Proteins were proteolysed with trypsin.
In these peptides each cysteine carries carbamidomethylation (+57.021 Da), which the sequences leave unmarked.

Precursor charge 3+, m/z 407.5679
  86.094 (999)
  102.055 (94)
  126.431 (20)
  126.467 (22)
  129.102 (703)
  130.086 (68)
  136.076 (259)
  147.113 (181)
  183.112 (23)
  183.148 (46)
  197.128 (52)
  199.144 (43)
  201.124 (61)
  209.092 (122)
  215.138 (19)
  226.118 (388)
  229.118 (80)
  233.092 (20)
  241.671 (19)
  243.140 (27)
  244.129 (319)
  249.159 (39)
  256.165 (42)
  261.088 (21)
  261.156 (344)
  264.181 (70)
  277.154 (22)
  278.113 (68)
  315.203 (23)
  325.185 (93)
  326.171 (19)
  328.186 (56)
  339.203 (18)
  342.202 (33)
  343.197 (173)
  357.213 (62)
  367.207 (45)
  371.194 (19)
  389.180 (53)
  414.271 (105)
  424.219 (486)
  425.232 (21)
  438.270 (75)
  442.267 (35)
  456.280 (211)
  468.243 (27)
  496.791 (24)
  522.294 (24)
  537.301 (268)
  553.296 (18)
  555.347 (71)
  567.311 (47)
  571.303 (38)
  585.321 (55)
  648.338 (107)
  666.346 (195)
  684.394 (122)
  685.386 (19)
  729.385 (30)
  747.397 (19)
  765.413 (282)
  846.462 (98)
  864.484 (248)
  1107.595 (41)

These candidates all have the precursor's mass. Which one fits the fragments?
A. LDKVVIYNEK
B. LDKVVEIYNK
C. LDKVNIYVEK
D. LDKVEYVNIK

B
The number of matched b and y ions is 10 for A, 14 for B, 10 for C and 9 for D.

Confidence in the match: confident
Labelled peaks: [(147.113, "y1"), (261.156, "y2"), (424.219, "y3"), (537.301, "y4"), (666.346, "y5"), (765.413, "y6"), (864.484, "y7"), (496.791, "y8^2"), (1107.595, "y9"), (229.118, "b2"), (357.213, "b3"), (456.280, "b4"), (555.347, "b5"), (684.394, "b6"), (129.102, "y1-H2O"), (130.086, "y1-NH3"), (244.129, "y2-NH3"), (648.338, "y5-H2O"), (747.397, "y6-H2O"), (339.203, "b3-H2O"), (438.270, "b4-H2O"), (201.124, "a2"), (199.144, "int VV"), (249.159, "int IY-CO"), (277.154, "int IY"), (278.113, "int YN"), (328.186, "int VVE"), (342.202, "int VEI"), (343.197, "int DKV"), (442.267, "int DKVV"), (86.094, "imm. L/I"), (102.055, "imm. E"), (136.076, "imm. Y")]